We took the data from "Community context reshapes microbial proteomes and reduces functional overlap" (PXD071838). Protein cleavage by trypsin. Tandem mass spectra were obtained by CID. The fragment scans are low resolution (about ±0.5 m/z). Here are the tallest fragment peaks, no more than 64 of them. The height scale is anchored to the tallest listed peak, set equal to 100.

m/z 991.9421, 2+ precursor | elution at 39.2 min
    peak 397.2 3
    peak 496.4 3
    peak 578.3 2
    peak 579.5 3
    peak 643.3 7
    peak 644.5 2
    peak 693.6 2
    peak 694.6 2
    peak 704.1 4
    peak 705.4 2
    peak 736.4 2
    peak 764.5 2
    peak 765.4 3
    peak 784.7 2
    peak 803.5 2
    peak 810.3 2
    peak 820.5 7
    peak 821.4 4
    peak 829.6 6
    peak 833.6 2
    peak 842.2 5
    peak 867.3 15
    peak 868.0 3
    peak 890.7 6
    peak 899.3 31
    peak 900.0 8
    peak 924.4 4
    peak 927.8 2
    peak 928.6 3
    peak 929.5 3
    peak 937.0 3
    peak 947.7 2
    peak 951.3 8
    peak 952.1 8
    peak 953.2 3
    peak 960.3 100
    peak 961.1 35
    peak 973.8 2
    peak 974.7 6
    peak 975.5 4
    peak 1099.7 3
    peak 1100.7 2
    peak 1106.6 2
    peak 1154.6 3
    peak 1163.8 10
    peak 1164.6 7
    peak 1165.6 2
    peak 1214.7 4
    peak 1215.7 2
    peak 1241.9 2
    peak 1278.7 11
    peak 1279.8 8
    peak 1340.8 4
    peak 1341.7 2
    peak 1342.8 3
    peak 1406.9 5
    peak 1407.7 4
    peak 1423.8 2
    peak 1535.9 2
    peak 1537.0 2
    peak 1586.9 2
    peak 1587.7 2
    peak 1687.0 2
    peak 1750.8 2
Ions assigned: 397.2 [y3 +YSK], 496.4 [y4 +V], 829.6 [y7 +SVM(+15.99)], 1106.6 [y9 +NY], 1163.8 [y10 +G], 1278.7 [y11 +D], 1406.9 [y12 +K], 704.1 [y12(2+)], 1535.9 [y13 +E], 842.2 [y14(2+) +F], 899.3 [y15(2+) +N], 705.4 [b6], 820.5 [b7 +D], 1154.6 [b10 +GNY], 1340.8 [b12 +SV], 1586.9 [b14 +M(+15.99)V], 803.5 [b7-NH3], 821.4 [b7 isotope], 1164.6 [y10 isotope], 1279.8 [y11 isotope], 1341.7 [b12 isotope], 1407.7 [y12 isotope], 1537.0 [y13 isotope], 1587.7 [b14 isotope]
Leading candidate: ADNFEKDGNYSVM(+15.99)VYSK [99%]
Molecular formula: C86H127N21O31S; Calculated monoisotopic mass: 1981.8728 Da; Bond coverage: 11 of 16; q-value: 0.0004; Source protein: Ig-like domain (Group 3) (SAMN02745229_03264, A0A1M6C3D4); Location: 1216-1232; Organism: Butyrivibrio fibrisolvens; Observed mass: 1981.870 Da